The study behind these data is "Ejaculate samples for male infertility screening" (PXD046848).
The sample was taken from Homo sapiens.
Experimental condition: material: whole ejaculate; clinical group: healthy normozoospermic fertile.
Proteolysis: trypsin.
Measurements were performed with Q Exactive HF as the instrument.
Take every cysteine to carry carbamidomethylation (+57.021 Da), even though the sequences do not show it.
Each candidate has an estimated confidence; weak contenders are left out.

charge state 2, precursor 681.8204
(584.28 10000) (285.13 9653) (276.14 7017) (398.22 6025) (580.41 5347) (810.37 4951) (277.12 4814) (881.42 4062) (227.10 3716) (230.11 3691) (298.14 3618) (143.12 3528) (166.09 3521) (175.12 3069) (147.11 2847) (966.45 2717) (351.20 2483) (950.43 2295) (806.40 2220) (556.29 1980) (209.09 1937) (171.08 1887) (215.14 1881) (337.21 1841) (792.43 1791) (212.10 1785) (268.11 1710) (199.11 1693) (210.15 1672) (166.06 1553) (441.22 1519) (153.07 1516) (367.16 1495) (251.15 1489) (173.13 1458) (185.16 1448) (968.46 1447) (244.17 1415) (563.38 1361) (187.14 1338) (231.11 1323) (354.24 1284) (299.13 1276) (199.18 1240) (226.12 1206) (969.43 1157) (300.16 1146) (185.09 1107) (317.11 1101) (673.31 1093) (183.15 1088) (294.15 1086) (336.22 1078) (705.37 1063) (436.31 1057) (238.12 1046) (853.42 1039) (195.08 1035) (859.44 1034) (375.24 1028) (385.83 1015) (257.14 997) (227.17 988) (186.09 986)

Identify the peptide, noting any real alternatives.
  FHLGEPEASTQF | secure

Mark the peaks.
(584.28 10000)[b5+] (285.13 9653)[b2+] (276.14 7017)[y2-H2O+] (398.22 6025)[b3+] (580.41 5347)[?] (810.37 4951)[b7+] (277.12 4814)[y2-NH3+] (881.42 4062)[b8+] (227.10 3716)[?] (230.11 3691)[?] (298.14 3618)[internal PEA] (143.12 3528)[?] (166.09 3521)[y1+] (175.12 3069)[?] (147.11 2847)[?] (966.45 2717)[?] (351.20 2483)[?] (950.43 2295)[b9-H2O+] (806.40 2220)[?] (556.29 1980)[a5+] (209.09 1937)[?] (171.08 1887)[?] (215.14 1881)[?] (337.21 1841)[?] (792.43 1791)[?] (212.10 1785)[?] (268.11 1710)[?] (199.11 1693)[?] (210.15 1672)[?] (166.06 1553)[?] (441.22 1519)[b8++] (153.07 1516)[?] (367.16 1495)[?] (251.15 1489)[?] (173.13 1458)[?] (185.16 1448)[?] (968.46 1447)[b9+] (244.17 1415)[?] (563.38 1361)[?] (187.14 1338)[?] (231.11 1323)[?] (354.24 1284)[?] (299.13 1276)[?] (199.18 1240)[?] (226.12 1206)[?] (969.43 1157)[?] (300.16 1146)[internal LGE] (185.09 1107)[?] (317.11 1101)[?] (673.31 1093)[precursor-NH3++] (183.15 1088)[?] (294.15 1086)[y2+] (336.22 1078)[?] (705.37 1063)[?] (436.31 1057)[?] (238.12 1046)[?] (853.42 1039)[a8+] (195.08 1035)[?] (859.44 1034)[?] (375.24 1028)[?] (385.83 1015)[?] (257.14 997)[a2+] (227.17 988)[?] (186.09 986)[?]